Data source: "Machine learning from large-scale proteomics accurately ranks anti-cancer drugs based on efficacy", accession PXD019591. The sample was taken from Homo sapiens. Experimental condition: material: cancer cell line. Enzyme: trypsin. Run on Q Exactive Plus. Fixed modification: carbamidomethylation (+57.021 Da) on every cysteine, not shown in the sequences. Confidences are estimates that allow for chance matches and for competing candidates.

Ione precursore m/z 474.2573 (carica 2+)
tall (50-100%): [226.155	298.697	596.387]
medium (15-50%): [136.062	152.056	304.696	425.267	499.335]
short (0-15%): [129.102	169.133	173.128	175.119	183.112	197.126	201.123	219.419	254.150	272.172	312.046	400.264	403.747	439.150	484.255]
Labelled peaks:
internal-PV-CO	169.133
y1	175.119
internal-PV	197.126
internal-KP	226.155
b3-H3PO4	254.150
y2	272.172
y5(2+)	298.697
y3	400.264
precursor-H3PO4(2+)	425.267
y4	499.335
y5	596.387
Best match: AS[+79.9663]LPVKPR
Confidence: firm
PTMs: phosphorylation on S2 | Molecular formula: C39H71N12O13P | Mass error: -0.1 ppm | Bonds covered: 5 of 7 | Source protein: Ras association domain-containing protein 7 (RASSF7, Q02833) | Precursor neutral mass: 946.500 Da